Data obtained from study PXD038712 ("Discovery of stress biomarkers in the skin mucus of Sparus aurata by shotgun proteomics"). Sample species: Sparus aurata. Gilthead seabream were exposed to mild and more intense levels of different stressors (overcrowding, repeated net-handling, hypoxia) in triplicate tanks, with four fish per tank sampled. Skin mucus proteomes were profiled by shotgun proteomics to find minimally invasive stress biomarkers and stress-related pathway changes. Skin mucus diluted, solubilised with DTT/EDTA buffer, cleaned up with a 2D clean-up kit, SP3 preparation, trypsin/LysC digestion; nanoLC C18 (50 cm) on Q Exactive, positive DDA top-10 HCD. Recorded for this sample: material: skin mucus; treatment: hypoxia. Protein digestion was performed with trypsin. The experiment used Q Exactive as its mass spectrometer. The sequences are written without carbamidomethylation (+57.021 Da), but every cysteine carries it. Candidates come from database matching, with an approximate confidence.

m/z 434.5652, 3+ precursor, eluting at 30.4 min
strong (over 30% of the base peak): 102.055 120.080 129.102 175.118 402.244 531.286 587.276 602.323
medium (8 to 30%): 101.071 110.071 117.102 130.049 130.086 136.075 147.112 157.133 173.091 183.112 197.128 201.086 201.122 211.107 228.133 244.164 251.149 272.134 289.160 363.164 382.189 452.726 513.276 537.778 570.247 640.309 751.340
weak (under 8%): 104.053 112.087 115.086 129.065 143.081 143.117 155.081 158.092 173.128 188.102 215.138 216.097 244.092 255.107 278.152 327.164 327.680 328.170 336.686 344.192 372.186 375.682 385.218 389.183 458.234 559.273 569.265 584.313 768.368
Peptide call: NTKNEIAELNR
Chance of being right: 0.99
Chemical formula: C53H92N18O20; Error: +0.2 ppm; Protein match: Keratin 5 (LOC115584555, A0A671UA90); Location: 369-379; Organism: Sparus aurata; Precursor neutral mass: 1300.674 Da; Stretches of unproven order: N1-T2
Peak identities: imm(E) = 102.055, imm(R-NH3) = 112.087, y1-NH3 = 158.092, y1 = 175.118, a2 = 188.102, b2 = 216.097, y2-NH3 = 272.134, y2 = 289.160, b3-NH3 = 327.164, b3 = 344.192, int(KNE) = 372.186, y3-NH3 = 385.218, y3 = 402.244, b4 = 458.234, y4-H2O = 513.276, y4 = 531.286, b5-H2O = 569.265, b5-NH3 = 570.247, y5-H2O = 584.313, b5 = 587.276, y5 = 602.323